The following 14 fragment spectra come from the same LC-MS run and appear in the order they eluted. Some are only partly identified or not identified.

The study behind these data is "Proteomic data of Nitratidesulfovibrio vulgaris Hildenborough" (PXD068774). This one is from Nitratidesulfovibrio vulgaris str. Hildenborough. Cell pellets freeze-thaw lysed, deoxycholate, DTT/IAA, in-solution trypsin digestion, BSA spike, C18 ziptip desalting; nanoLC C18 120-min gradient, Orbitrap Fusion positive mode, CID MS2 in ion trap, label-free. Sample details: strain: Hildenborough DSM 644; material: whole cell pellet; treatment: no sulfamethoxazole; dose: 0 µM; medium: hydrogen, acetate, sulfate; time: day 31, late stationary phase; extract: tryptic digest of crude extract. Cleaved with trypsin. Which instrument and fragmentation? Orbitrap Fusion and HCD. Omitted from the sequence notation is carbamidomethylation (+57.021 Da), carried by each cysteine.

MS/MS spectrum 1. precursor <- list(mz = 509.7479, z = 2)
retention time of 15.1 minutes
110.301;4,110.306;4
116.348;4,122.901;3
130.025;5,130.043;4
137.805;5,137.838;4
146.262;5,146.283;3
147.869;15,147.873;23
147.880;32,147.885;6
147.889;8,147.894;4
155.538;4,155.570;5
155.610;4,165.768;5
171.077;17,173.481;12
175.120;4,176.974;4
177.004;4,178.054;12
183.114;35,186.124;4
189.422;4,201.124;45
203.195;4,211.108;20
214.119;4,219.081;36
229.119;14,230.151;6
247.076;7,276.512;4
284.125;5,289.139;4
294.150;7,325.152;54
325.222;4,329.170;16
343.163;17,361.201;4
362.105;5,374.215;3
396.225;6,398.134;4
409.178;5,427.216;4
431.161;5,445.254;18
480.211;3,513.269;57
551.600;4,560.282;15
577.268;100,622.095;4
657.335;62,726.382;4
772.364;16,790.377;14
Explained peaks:
- y2, 294.150
- y3, 409.178
- y4, 480.211
- y5, 577.268
- y5^2+, 289.139
- y7, 790.377
- b2, 229.119
- b3, 343.163
- y2-CH4SO, 230.151
- y5-CH4SO, 513.269
- y7-CH4SO, 726.382
- y7-H2O, 772.364
- b2-H2O, 211.108
- b3-H2O, 325.152
- a2, 201.124
- internal-PAD, 284.125
- internal-PADM[Oxidation], 431.161
Assignment: EVNVPADM[Oxidation]K (0.99)
Theoretical neutral mass: 1017.4801 Da; Precursor error: +1.1 ppm; Protein: Heterodisulfide reductase, iron-sulfur-binding subunit, putative (DVU_0849, Q72DT0); Position in protein: 612-620

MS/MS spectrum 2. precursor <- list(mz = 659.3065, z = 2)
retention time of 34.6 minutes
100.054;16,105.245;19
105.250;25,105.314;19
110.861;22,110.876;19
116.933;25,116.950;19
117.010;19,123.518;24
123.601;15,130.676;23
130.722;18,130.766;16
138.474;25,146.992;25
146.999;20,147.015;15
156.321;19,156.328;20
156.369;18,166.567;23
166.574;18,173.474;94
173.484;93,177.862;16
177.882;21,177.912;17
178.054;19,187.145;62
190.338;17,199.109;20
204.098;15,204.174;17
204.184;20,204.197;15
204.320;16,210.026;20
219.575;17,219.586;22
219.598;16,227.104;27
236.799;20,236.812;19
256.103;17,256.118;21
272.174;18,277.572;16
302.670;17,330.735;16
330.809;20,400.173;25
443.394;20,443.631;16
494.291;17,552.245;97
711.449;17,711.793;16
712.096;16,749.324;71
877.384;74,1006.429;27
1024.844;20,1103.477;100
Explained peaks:
- y6, 749.324
- y7, 877.384
- y8, 1006.429
- y9, 1103.477
- y9^2+, 552.245
- a2, 187.145
Assignment: TLPEQDSGEWR (0.90)
Theoretical neutral mass: 1316.5997 Da; Precursor error: -0.9 ppm; Protein: Iron-sulfur cluster-binding/ATPase domain protein (DVU_2103, Q72A94); Position in protein: 263-273

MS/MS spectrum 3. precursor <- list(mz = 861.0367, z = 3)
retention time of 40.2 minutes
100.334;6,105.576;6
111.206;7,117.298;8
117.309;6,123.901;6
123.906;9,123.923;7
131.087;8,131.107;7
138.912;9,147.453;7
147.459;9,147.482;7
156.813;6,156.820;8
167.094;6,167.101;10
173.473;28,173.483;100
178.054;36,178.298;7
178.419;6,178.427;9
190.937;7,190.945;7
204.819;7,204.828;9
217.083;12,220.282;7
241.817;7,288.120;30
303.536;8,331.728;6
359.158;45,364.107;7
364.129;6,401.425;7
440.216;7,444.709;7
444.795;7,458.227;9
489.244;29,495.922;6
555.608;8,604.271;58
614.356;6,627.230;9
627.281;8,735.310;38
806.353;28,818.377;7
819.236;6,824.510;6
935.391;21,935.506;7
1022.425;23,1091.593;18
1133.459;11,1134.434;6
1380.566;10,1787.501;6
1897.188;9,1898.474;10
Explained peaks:
- y4, 489.244
- y5, 604.271
- y6, 735.310
- y7, 806.353
- y8, 935.391
- y9, 1022.425
- y12, 1380.566
- b2, 217.083
- b3, 288.120
- b4, 359.158
- b5, 458.227
- y10-NH3, 1133.459
- b5-H2O, 440.216
Assignment: SEAAVAESDAGAAATEQSEAMDGEQR (0.90)
Theoretical neutral mass: 2580.0882 Da; Precursor error: +0.0 ppm; Protein: RNA-binding protein KhpB (khpB, Q72D52); Position in protein: 144-169

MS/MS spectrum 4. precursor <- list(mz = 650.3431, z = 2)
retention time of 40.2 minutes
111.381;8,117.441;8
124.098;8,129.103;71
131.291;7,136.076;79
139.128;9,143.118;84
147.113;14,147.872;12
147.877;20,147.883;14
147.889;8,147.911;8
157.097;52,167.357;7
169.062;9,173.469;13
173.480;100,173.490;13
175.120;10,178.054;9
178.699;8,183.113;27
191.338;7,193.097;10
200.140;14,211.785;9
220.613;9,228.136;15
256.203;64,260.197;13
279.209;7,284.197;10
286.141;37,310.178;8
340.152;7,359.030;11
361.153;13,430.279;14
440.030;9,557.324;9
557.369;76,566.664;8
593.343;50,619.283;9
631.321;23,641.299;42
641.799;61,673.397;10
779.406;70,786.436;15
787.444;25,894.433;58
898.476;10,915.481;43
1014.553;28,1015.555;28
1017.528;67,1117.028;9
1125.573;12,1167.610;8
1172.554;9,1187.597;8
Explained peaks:
- y1, 147.113
- y2, 260.197
- y5, 557.369
- y7, 786.436
- y8, 915.481
- y9, 1014.553
- b2, 157.097
- b3, 286.141
- y10-H2O, 1125.573
- a2, 129.103
- y9 M+1, 1015.555
Assignment: GVEVENDPSLLK (0.99)
Theoretical neutral mass: 1298.6718 Da; Precursor error: -0.1 ppm; Protein: Adenosylhomocysteinase (ahcY, Q72EH1); Position in protein: 153-164
Further peaks fit a co-eluting peptide: QGGYDGEYGVVR, 2+, precursor 650.30. Ions: y1 175.120, y4 430.279, y5 593.343, y7 779.406, y8 894.433

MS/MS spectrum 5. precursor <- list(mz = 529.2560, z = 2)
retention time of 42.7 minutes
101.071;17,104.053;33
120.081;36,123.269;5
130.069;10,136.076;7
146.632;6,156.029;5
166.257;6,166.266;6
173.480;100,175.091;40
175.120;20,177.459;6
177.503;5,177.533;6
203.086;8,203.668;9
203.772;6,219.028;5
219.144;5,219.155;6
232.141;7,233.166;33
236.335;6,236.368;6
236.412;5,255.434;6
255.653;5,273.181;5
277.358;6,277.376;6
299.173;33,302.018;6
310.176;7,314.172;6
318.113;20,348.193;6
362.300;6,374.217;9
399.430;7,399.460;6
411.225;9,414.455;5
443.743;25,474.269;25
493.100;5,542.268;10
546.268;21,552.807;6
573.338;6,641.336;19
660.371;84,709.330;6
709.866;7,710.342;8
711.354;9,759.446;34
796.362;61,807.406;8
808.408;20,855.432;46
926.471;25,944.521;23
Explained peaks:
- y2, 310.176
- y3, 411.225
- y4, 542.268
- y5, 641.336
- y7, 855.432
- y8, 926.471
- b2, 203.086
- b3, 318.113
- a2, 175.091
- internal-DVV, 314.172
- immonium M, 104.053
- immonium Y, 136.076
Assignment: MADVVMTYK (0.99)
Theoretical neutral mass: 1056.4984 Da; Precursor error: -0.9 ppm; Protein: Glutamine synthetase, type I (glnA, Q725N2); Position in protein: 207-215
Further peaks fit a co-eluting peptide: LGQVSVIEGR, 2+, precursor 529.30. Ions: y1 175.120, y2 232.141, b3 299.173, y4 474.269, y5 573.338, y6 660.371, y9 944.521

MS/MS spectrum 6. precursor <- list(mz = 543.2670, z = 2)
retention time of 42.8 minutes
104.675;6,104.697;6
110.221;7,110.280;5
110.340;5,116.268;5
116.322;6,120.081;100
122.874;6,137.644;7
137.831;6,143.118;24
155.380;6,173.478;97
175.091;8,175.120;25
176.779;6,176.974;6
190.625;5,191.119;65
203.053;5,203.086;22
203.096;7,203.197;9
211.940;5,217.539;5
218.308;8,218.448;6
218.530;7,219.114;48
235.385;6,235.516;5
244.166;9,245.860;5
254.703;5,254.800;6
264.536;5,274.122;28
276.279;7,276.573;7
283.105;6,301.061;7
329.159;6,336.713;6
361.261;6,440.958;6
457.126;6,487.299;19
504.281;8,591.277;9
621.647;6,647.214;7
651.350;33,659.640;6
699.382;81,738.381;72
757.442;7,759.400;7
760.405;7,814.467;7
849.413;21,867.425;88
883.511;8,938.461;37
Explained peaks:
- y1, 175.120
- y4, 504.281
- y5, 651.350
- y6, 738.381
- y7, 867.425
- y8, 938.461
- b2, 219.114
- y7-H2O, 849.413
- a2, 191.119
- immonium F, 120.081
Assignment: FAESFETVR (0.99)
Theoretical neutral mass: 1084.5189 Da; Precursor error: +0.5 ppm; Protein: MotB protein, putative (DVU_2228, Q729W9); Position in protein: 50-58

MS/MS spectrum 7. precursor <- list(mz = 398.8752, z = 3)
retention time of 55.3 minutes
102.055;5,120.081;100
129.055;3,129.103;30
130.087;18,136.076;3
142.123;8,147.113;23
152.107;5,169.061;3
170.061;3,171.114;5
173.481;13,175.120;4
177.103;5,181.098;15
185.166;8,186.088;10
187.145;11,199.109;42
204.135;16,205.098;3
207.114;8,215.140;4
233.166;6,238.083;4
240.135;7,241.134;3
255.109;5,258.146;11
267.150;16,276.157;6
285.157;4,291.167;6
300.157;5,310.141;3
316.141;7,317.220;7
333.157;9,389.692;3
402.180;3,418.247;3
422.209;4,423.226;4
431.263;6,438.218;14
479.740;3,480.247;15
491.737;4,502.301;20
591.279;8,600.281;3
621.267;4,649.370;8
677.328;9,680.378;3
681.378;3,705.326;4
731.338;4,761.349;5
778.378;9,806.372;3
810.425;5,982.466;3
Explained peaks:
- y1, 147.113
- y8, 982.466
- y8^2+, 491.737
- y1-H2O, 129.103
- y1-NH3, 130.087
- y2-NH3, 258.146
- y6-NH3, 731.338
- a2, 185.166
- immonium F, 120.081
Assignment: VLSFDRDSQK (0.60)
Further peaks fit a co-eluting peptide: FFANIGK, 2+, precursor 398.72. Ions: y2 204.135, y3 317.220, y4 431.263, y5 502.301, y6 649.370

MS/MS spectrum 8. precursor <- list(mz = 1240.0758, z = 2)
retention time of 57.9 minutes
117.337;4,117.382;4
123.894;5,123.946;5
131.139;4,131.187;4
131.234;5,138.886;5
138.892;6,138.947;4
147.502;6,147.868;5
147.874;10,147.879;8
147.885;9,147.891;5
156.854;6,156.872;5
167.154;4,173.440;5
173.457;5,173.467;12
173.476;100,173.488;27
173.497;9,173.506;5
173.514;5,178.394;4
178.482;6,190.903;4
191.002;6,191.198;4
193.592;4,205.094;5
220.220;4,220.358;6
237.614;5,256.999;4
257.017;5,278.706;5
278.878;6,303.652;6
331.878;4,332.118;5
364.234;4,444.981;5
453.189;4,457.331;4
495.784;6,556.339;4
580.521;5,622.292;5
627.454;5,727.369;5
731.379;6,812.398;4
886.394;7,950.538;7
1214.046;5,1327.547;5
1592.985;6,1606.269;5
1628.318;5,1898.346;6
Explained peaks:
- y8, 886.394
- b8, 727.369
Assignment: ALEEAGGVTTSYVESVPEGPDSER (0.60)

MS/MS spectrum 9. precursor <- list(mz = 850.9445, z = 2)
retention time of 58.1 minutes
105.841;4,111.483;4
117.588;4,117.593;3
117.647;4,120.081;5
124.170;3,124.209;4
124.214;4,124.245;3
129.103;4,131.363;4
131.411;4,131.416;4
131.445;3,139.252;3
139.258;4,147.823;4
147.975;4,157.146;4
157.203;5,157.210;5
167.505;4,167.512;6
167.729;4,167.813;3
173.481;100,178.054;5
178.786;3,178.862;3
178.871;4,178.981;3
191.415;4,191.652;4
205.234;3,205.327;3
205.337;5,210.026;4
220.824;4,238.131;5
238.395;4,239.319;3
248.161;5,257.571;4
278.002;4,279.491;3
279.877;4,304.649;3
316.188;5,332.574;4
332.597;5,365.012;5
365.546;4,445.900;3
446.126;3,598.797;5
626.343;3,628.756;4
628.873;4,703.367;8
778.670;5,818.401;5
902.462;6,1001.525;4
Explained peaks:
- y8, 902.462
- y9, 1001.525
- y1-H2O, 129.103
Assignment: QGAASATLVLNVEEGNK (0.60)

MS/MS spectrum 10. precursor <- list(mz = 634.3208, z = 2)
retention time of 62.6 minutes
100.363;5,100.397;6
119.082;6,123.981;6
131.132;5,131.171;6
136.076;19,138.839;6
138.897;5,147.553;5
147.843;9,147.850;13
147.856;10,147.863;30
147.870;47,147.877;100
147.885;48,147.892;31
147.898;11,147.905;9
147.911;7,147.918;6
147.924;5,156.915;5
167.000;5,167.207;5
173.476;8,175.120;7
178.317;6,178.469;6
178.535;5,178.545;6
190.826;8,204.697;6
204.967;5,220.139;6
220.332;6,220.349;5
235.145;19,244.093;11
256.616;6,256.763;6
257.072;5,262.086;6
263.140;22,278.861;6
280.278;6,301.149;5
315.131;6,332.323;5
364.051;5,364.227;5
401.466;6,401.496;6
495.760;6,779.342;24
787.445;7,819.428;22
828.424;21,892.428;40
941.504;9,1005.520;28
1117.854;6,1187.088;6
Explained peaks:
- y1, 175.120
- y6, 779.342
- y7, 892.428
- y8, 1005.520
- b2, 263.140
- y7-CH4SO, 828.424
- a2, 235.145
- immonium Y, 136.076
Assignment: VYILDM[Oxidation]NLDR (0.90)
Theoretical neutral mass: 1266.6278 Da; Precursor error: -0.6 ppm; Protein: Alanine dehydrogenase (ald, Q72EK7); Position in protein: 194-203

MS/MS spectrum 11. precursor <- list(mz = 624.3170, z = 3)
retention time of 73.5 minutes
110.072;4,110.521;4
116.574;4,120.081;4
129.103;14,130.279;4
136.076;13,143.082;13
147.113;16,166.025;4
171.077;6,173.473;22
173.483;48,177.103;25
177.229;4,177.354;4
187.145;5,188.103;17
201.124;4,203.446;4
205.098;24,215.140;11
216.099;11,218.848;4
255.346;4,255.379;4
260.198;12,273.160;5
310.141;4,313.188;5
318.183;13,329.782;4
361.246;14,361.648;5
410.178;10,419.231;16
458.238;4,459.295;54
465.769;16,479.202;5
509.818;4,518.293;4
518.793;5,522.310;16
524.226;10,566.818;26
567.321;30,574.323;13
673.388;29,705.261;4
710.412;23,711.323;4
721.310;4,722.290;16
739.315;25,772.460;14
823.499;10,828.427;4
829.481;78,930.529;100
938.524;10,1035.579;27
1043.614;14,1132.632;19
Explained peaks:
- y1, 147.113
- y2, 260.198
- y3, 361.246
- y6, 710.412
- y7, 823.499
- y8, 938.524
- y9, 1035.579
- y9^2+, 518.293
- y10, 1132.632
- y10^2+, 566.818
- y15^2+, 828.427
- b2, 216.099
- b7, 739.315
- y1-H2O, 129.103
- b5-H2O, 479.202
- b7-H2O, 721.310
- b7-NH3, 722.290
- b7-NH3^2+, 361.648
- b8-NH3^2+, 410.178
- a2, 188.103
- a7, 711.323
- internal-PPD, 310.141
- immonium H, 110.072
- immonium Y, 136.076
- y9^2+ M+1, 518.793
- y10^2+ M+1, 567.321
Assignment: NTGSHQNPPDLSYVTLK (0.99)
Theoretical neutral mass: 1869.9221 Da; Precursor error: +3.8 ppm; Protein: Formate dehydrogenase, beta subunit, putative (DVU_0588, Q72EJ0); Position in protein: 35-51
Further peaks fit a co-eluting peptide: GFITGVVDPSKK, 2+, precursor 624.35. Ions: b2 205.098, b3 318.183, b4 419.231, y4 459.295, y5 574.323, y6 673.388, y7 772.460, y8 829.481, y9 930.529, y10 1043.614

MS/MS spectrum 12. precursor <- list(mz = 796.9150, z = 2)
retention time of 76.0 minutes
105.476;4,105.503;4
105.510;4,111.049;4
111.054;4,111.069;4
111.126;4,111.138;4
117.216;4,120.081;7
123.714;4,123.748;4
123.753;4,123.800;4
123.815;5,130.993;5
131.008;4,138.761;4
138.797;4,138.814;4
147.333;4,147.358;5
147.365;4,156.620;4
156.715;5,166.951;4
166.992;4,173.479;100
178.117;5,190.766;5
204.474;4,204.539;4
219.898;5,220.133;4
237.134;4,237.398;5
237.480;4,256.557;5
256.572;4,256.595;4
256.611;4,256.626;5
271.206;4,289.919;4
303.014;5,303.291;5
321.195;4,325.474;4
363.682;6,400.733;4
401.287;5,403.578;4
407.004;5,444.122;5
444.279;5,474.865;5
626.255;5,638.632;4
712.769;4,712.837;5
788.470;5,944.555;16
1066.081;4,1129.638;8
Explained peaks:
- y3, 401.287
- y7, 788.470
- y9, 944.555
- y11, 1129.638
- immonium F, 120.081
Assignment: VGFCGQGVSNSVILR (0.90)
Theoretical neutral mass: 1591.8141 Da; Precursor error: +0.9 ppm; Protein: Phosphoenolpyruvate synthase (DVU_1833, Q72B07); Position in protein: 1025-1039

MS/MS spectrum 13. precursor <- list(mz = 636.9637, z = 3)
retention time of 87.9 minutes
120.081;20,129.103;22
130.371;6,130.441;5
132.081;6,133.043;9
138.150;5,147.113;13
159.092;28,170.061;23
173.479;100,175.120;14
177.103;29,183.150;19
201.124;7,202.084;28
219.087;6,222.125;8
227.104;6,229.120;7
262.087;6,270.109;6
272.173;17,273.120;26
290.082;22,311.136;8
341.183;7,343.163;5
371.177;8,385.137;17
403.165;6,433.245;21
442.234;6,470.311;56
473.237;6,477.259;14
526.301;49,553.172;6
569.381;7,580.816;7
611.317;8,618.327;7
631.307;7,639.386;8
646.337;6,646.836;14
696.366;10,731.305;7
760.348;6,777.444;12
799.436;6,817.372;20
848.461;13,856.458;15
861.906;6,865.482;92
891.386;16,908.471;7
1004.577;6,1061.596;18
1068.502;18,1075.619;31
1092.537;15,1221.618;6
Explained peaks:
- y1, 147.113
- y6, 631.307
- y7, 760.348
- y8, 817.372
- y9^2+, 473.237
- y15^2+, 861.906
- y1-H2O, 129.103
- immonium F, 120.081
- immonium C(cam), 133.043
- immonium W, 159.092
Assignment: WECELVFKGEGPDSQK (0.90)
Theoretical neutral mass: 1907.8724 Da; Precursor error: -1.6 ppm; Protein: sulfate adenylyltransferase (sat, Q72CI8); Position in protein: 130-145

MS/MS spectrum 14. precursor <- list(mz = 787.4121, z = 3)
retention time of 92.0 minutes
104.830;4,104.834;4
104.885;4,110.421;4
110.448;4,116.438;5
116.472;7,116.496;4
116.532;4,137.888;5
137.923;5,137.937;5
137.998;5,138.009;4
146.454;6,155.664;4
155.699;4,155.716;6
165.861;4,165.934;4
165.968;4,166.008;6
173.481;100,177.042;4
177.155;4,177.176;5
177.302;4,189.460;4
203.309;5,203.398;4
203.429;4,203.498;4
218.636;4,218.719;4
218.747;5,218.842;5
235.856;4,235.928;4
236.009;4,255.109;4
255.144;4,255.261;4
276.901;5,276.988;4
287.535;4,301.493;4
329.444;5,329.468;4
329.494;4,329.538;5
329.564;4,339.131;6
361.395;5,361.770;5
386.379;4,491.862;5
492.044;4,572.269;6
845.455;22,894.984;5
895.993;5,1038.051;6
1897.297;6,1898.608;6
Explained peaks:
- y17^2+, 845.455
- y18^2+, 894.984
- y21^2+, 1038.051
- b6, 572.269
Assignment: ADVSAQVATAMDSLRSQVGALAAK (0.60)